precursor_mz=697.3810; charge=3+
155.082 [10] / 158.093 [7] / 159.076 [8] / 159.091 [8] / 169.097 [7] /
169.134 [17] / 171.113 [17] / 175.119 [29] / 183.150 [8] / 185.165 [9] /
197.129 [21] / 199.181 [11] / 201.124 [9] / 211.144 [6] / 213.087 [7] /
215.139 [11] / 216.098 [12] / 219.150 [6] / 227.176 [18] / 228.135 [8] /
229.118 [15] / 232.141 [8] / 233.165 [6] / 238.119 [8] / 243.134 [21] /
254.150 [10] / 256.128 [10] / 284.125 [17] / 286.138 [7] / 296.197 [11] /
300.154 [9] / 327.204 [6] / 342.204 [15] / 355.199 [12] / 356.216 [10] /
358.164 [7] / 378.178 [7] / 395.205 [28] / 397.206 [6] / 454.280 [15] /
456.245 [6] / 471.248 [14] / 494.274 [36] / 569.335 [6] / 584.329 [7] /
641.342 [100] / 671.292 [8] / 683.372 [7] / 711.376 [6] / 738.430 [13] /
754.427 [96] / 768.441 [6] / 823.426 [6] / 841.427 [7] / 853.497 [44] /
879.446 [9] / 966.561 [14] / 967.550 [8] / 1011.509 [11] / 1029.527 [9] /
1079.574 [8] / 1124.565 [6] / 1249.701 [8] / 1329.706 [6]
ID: GTPVVTATGGPGELVLFVYGR
ID confidence: 99%
PTMs: none; Theoretical neutral mass: 2089.1208 Da; Precursor error: +0.2 ppm; Species: Streptomyces rimosus; Order not fixed by the main ion series: G1-T2, V5-G10, P11-E13
Assigned peaks:
155.082 [10] <GP internal> / 158.093 [7] <y1-NH3> / 159.076 [8] <b2> / 159.091 [8] <?> / 169.097 [7] <?> /
169.134 [17] <PV-CO internal> / 171.113 [17] <?> / 175.119 [29] <y1> / 183.150 [8] <?> / 185.165 [9] <?> /
197.129 [21] <PV internal> / 199.181 [11] <?> / 201.124 [9] <VT internal> / 211.144 [6] <?> / 213.087 [7] <?> /
215.139 [11] <EL-CO internal> / 216.098 [12] <TGG internal> / 219.150 [6] <?> / 227.176 [18] <?> / 228.135 [8] <a3> /
229.118 [15] <?> / 232.141 [8] <y2> / 233.165 [6] <?> / 238.119 [8] <b3-H2O> / 243.134 [21] <EL internal> /
254.150 [10] <?> / 256.128 [10] <b3> / 284.125 [17] <PGE internal> / 286.138 [7] <?> / 296.197 [11] <PVV internal> /
300.154 [9] <GEL internal> / 327.204 [6] <a4> / 342.204 [15] <ELV internal> / 355.199 [12] <b4> / 356.216 [10] <?> /
358.164 [7] <?> / 378.178 [7] <y3-NH3> / 395.205 [28] <y3> / 397.206 [6] <PGEL internal> / 454.280 [15] <?> /
456.245 [6] <?> / 471.248 [14] <?> / 494.274 [36] <y4> / 569.335 [6] <?> / 584.329 [7] <?> /
641.342 [100] <y5> / 671.292 [8] <?> / 683.372 [7] <?> / 711.376 [6] <?> / 738.430 [13] <?> /
754.427 [96] <y6> / 768.441 [6] <?> / 823.426 [6] <b10-H2O> / 841.427 [7] <?> / 853.497 [44] <y7> /
879.446 [9] <?> / 966.561 [14] <?> / 967.550 [8] <?> / 1011.509 [11] <?> / 1029.527 [9] <?> /
1079.574 [8] <?> / 1124.565 [6] <b13> / 1249.701 [8] <y11> / 1329.706 [6] <?>

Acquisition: Material from Streptomyces rimosus subsp. rimosus was analysed. Sample details: material: cells. For digestion, trypsin was used. The experiment used Q Exactive HF as its mass spectrometer. Note that fragments of known charge are reported as if singly charged.